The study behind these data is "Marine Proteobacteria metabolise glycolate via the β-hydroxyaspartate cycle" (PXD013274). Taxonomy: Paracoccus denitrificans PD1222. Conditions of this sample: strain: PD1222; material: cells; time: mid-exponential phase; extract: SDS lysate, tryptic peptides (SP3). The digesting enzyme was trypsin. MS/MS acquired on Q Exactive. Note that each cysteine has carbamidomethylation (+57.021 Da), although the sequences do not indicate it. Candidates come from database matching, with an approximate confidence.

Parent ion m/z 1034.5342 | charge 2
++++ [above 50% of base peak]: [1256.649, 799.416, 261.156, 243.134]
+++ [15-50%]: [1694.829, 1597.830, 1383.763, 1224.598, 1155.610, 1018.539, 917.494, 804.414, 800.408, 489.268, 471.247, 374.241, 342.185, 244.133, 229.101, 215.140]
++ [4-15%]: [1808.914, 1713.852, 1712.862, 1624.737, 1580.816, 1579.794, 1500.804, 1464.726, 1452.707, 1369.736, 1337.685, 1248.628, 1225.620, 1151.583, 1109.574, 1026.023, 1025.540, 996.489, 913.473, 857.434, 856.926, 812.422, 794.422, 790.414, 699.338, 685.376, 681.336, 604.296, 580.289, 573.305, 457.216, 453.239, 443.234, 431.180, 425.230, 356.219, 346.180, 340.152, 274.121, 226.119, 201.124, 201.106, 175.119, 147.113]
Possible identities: {"IEIDPMITHTLSLDDINK": 0.99}
Mods: none; Elemental formula: C90H150N22O31S; Theoretical neutral mass: 2067.0558 Da; Mass error: -0.9 ppm; Explained intensity: 82%; Bonds covered: 14 of 17; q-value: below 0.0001; Source protein: S-(hydroxymethyl)glutathione dehydrogenase (flhA, P45382); Protein's organism: Paracoccus denitrificans; Neutral mass: 2067.054 Da; Order not fixed by the main ion series: I1-E2, P5-M6, S12-L13
Fragment ions: 147.113 y1+, 201.106 int PM-CO, 201.124 int LS, 215.140 a2+, 229.101 int PM, 243.134 b2+, 244.133 y2-NH3+, 261.156 y2+, 342.185 int PMI, 346.180 int MIT, 356.219 b3+, 374.241 y3+, 431.180 int SLDD, 443.234 int PMIT, 453.239 b4-H2O+, 457.216 int IDPM, 471.247 b4+, 489.268 y4+, 580.289 int PMITH, 604.296 y5+, 681.336 b6-H2O+, 685.376 y12++, 699.338 b6+, 790.414 b14++, 794.422 b7-H2O+, 799.416 y14++, 804.414 y7+, 812.422 b7+, 856.926 y15++, 857.434 y15++ isotope, 913.473 b8+, 917.494 y8+, 1018.539 y9+, 1025.540 precursor-H2O++, 1026.023 precursor-NH3++, 1151.583 b10+, 1155.610 y10+, 1256.649 y11+, 1369.736 y12+, 1579.794 b14+, 1580.816 y14-NH3+, 1597.830 y14+, 1694.829 b15+, 1712.862 y15+, 1713.852 y15+ isotope, 1808.914 y16-NH3+